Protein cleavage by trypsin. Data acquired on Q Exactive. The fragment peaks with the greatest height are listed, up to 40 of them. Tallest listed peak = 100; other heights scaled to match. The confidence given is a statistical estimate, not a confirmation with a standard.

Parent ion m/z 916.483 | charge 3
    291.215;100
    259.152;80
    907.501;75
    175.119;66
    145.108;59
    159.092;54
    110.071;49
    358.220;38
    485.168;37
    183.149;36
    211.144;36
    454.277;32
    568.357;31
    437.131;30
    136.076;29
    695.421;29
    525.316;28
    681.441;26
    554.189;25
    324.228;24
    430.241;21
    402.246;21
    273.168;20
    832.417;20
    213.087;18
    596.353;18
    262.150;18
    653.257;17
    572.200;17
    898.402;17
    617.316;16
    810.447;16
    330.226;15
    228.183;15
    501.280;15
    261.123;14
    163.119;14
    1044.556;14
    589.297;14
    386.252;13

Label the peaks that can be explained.
m/z 291.215: y1
m/z 259.152: b1
m/z 907.501: y7
m/z 145.108: tag ion
m/z 110.071: Imm-H
m/z 358.220: b2
m/z 183.149: int(PI-CO)
m/z 211.144: int(PI)
m/z 454.277: y2
m/z 568.357: b4
m/z 136.076: Imm-Y
m/z 695.421: y5
m/z 525.316: y3
m/z 681.441: b5
m/z 324.228: int(PIL)
m/z 213.087: int(PD)
m/z 596.353: y4
m/z 810.447: y6
m/z 330.226: a2
m/z 1044.556: y8

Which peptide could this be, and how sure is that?
(+144.10)-NVPILYTASQAC(+57.02)LQHPDVAAYK(+144.10) (confident)

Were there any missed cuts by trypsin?
No missed sites.

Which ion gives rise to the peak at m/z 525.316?
m/z 525.316: y3, the last 3 residues (AYK), charge 1+.

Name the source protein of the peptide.
Catenin alpha-1 (Ctnna1, P26231), residues 217 to 238.